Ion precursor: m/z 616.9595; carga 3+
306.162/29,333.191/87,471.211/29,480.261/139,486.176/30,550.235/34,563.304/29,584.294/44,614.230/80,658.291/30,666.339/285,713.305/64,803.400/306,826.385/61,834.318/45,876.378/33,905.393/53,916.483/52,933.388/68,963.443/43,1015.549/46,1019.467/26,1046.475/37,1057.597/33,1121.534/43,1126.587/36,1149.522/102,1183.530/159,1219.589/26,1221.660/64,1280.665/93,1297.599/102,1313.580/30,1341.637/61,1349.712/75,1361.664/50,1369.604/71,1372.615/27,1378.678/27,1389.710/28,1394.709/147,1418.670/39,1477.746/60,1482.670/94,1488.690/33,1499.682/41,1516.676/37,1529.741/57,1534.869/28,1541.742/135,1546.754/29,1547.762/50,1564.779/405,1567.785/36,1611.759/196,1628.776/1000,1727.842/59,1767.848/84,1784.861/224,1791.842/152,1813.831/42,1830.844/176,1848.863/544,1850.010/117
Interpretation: GYSM(+15.99)NHQVIHWFWK
Est. probability: 99%
PTMs: oxidation on M4; Elemental formula: C88H117N23O20S; Calculated monoisotopic mass: 1847.8566 Da; Explained intensity: 67%; Bond coverage: 11 of 13; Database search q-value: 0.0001; Cleavage: one end was not made by the enzyme
Identified fragments:
  333.191 y2
  471.211 int. HWF
  480.261 y3
  486.176 int. SM(+15.99)NH
  584.294 int. IHWF
  666.339 y4
  803.400 y5
  834.318 b7
  905.393 a8
  916.483 y6
  933.388 b8
  1015.549 y7
  1046.475 b9
  1126.587 y8-17
  1183.530 b10
  1280.665 y9
  1369.604 b11
  1394.709 y10
  1477.746 y11-64
  1488.690 a12
  1516.676 b12
  1541.742 y11
  1564.779 y12-64
  1611.759 y12-17
  1628.776 y12
  1727.842 y13-64
  1791.842 y13
  1848.863 p

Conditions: Source species: Mus musculus. The sample: treatment: proximity-dependent biotinylation of Lima1 interactors; extract: anti-biotin antibody enrichment of biotinylated peptides. The peptides result from digestion with trypsin. Recorded on timsTOF Pro. Fragments with a clear isotope pattern were recalculated as singly charged ions.